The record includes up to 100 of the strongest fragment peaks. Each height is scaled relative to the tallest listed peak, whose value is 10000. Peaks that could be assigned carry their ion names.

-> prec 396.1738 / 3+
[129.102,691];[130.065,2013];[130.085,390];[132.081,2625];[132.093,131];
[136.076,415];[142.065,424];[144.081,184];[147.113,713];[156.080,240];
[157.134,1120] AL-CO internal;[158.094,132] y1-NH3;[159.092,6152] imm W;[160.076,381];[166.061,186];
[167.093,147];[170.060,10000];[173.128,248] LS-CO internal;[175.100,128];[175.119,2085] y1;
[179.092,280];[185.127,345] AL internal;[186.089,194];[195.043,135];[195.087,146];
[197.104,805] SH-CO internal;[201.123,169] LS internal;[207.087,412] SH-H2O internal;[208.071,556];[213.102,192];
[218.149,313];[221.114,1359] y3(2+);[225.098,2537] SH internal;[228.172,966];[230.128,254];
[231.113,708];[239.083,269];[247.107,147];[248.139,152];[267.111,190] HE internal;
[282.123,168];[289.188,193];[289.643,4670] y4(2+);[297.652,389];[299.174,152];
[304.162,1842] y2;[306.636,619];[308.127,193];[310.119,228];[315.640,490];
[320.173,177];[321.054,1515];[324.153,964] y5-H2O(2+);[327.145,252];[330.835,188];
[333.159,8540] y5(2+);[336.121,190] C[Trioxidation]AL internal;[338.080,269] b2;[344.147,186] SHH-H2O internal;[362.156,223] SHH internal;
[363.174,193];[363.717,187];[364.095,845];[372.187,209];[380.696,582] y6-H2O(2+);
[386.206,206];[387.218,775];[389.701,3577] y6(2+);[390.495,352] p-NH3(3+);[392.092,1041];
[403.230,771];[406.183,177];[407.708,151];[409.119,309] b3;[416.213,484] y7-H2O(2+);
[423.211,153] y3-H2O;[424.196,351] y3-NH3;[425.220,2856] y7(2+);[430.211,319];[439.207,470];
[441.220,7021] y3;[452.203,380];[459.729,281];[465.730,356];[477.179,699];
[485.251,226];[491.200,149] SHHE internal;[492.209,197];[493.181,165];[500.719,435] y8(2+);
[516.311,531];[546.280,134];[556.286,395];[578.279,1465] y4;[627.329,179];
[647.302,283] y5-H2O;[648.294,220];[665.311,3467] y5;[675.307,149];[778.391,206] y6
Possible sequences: {"WC[Trioxidation]ALSHHER": "90%"}
Modifications: trioxidation on C2; Chemical formula: C49H71N17O16S; Protein match: Serotransferrin (TF, P02787); Taxon: Homo sapiens

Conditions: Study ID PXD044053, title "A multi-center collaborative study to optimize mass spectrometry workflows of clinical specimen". Source species: Homo sapiens. Enzymatic digestion was performed using trypsin. Fragmentation method: HCD.